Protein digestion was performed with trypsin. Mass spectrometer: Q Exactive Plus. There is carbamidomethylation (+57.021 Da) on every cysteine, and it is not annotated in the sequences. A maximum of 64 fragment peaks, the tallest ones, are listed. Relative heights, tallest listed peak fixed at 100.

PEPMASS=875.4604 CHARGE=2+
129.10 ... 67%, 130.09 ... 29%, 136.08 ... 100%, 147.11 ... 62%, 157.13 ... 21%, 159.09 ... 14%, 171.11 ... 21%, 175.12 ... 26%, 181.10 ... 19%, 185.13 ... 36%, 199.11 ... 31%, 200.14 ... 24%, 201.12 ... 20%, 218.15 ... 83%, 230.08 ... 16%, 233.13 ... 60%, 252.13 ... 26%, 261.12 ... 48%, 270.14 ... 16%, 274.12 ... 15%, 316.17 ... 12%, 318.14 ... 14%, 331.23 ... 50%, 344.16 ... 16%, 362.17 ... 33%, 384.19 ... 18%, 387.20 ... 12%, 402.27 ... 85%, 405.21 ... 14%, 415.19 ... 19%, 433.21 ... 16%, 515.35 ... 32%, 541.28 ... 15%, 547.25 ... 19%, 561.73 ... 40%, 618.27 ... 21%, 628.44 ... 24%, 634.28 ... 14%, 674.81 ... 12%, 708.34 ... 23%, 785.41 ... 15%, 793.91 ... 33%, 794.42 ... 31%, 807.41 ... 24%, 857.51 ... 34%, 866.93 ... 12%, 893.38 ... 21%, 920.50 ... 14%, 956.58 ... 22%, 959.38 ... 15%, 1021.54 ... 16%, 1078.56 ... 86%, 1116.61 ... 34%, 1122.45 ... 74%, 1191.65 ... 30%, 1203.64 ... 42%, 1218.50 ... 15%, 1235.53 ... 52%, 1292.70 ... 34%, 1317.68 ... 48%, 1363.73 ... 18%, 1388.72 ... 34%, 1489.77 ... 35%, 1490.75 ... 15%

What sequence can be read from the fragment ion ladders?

Precursor (2+) at m/z 875.4604: neutral mass 1748.906 Da.

In the y series, reading runs from the C-terminus and begins at water plus a proton (19.018):
y1 175.12: +156.10 = R
y ion 708.34: +533.22 = an open gap
y ion 807.41: +99.07 = V
y ion 920.50: +113.09 = L/I
y ion 1021.54: +101.04 = T
y ion 1078.56: +57.02 = G
y ion 1191.65: +113.09 = L/I
y ion 1292.70: +101.05 = T
y ion 1363.73: +71.03 = A
From the final y ion to the whole peptide (MH+): 386.18 = an open gap

b series, read from the N-terminus, starting from a proton (1.007):
b2 185.13: +184.12 = perhaps A + L/I (order unknown)
b3 316.17: +131.04 = M
b4 387.20: +71.03 = A

The steps fix (184.12 Da)MAATLGTLV(533.22 Da)R, where a mass stands for residues that they leave open. Read L as L or I.

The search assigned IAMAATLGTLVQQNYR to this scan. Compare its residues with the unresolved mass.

The gap of 184.12 is IA, calculated 184.121.
The gap of 533.22 is QQNY, calculated 533.223.
The whole peptide comes to 1748.924 Da, against 1748.906 measured.

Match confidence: 90%
What each peak is: [(136.08, "immonium Y"), (157.13, "a2"), (175.12, "y1"), (185.13, "b2"), (274.12, "internal-AMA"), (316.17, "b3"), (387.20, "b4"), (541.28, "b6-H2O"), (708.34, "y5"), (807.41, "y6"), (920.50, "y7"), (1021.54, "y8"), (1078.56, "y9"), (1191.65, "y10"), (1292.70, "y11"), (1363.73, "y12")]